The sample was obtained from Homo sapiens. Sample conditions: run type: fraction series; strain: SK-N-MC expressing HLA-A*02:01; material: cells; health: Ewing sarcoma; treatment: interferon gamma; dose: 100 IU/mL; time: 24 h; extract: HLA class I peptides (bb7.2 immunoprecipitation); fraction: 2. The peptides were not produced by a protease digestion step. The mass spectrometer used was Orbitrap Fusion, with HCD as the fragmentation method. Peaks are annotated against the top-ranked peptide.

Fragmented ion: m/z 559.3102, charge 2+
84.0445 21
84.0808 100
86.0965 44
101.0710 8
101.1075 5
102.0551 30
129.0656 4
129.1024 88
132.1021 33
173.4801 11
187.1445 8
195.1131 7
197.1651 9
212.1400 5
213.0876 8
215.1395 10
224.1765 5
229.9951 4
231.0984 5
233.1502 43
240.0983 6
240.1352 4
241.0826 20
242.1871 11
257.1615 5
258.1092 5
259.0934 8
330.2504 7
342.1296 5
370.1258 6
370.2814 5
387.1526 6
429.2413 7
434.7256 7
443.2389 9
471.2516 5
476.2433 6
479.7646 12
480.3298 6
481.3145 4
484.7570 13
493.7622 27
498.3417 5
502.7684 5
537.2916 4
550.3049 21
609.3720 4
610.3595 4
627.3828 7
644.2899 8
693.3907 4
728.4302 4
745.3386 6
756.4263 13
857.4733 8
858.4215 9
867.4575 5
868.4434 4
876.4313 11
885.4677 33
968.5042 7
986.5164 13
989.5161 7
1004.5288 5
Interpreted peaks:
imm K-17: 84.08
imm L/I: 86.10
y2: 233.15
b7: 885.47
y1: 132.10
imm E: 102.06
b8(2+): 493.76
imm E-18: 84.04
p-18(2+): 550.30
internal EE-18: 241.08
b6: 756.43
b8-18(2+): 484.76
b8: 986.52
b2: 242.19
y7: 876.43
y2-18: 215.14
y7-18: 858.42
b7(2+): 443.24
internal EE: 259.09
imm Q: 101.07
internal ET-18: 213.09
a7: 857.47
y8: 989.52
b7-17(2+): 434.73
b8-18: 968.50
b5: 627.38
internal QE-18: 240.10
internal QEE: 387.15
b4-18: 480.33
a1: 101.11
internal QE: 258.11
b2-18: 224.18
b4: 498.34
b7-18: 867.46
internal ET: 231.10
b3: 370.28
internal KQ: 257.16
a6: 728.43
b5-17: 610.36
b4-17: 481.31
b5-18: 609.37
b7-17: 868.44
Ranking:
#1 KLKQEEETL 99%
Chemical formula: C48H84N12O18
Share of listed intensity explained: 73%
Backbone bonds with an ion: 8 of 8
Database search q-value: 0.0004
From protein: Exocyst complex component 7 (EXOC7, Q9UPT5)
Position in protein: 17-25
Organism: Homo sapiens
Precursor neutral mass: 1116.606 Da
Residues the ladder does not order: none